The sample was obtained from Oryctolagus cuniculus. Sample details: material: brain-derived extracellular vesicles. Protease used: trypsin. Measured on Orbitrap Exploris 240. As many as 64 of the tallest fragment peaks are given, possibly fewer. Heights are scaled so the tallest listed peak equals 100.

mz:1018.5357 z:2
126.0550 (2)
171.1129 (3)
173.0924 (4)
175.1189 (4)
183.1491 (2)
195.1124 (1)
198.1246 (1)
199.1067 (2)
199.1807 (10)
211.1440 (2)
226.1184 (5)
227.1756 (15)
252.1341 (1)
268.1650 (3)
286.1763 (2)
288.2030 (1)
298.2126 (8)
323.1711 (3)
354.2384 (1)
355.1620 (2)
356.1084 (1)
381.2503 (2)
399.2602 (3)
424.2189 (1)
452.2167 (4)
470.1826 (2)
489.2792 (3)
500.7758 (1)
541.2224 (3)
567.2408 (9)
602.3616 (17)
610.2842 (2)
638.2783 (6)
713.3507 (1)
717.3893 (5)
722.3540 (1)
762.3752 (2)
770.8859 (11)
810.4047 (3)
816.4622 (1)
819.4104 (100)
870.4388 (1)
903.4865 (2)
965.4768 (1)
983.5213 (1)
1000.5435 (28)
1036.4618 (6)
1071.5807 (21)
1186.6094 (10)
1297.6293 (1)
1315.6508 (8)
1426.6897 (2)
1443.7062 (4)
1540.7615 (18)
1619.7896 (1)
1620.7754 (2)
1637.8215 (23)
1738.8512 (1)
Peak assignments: 175.1189 is y1; 288.2030 is y2; 489.2792 is y4; 602.3616 is y5; 717.3893 is y6; 816.4622 is y7; 903.4865 is y8; 1000.5435 is y9; 500.7758 is y9 2+; 1071.5807 is y10; 1186.6094 is y11; 1315.6508 is y12; 1443.7062 is y13; 722.3540 is y13 2+; 1540.7615 is y14; 770.8859 is y14 2+; 1637.8215 is y15; 819.4104 is y15 2+; 1738.8512 is y16; 227.1756 is b2; 298.2126 is b3; 399.2602 is b4; 983.5213 is y9-NH3; 1297.6293 is y12-H2O; 1426.6897 is y13-NH3; 713.3507 is y13-H2O 2+; 762.3752 is y14-NH3 2+; 1619.7896 is y15-H2O; 1620.7754 is y15-NH3; 810.4047 is y15-H2O 2+; 381.2503 is b4-H2O; 199.1807 is a2; 171.1129 is TP-CO internal; 173.0924 is AT internal; 195.1124 is PP internal; 198.1246 is PQ-CO internal; 199.1067 is TP internal; 226.1184 is PQ internal; 268.1650 is LAT-H2O internal; 286.1763 is LAT internal; 323.1711 is PPQ internal; 355.1620 is PQE internal; 424.2189 is TPPQ internal; 452.2167 is PPQE internal; 541.2224 is PQEDA internal; 567.2408 is PPQED internal; 638.2783 is PPQEDA internal
Rank 1: ILATPPQEDAPSVDISNIR
ID confidence: almost certain
Runners-up: none
Modifications: none; Formula: C88H146N24O31; Share of listed intensity explained: 95%; Backbone bonds with an ion: 16 of 18; From protein: Transketolase (TKT, G1TAH7); Species: Oryctolagus cuniculus; Residues the ladder does not order: S16-N17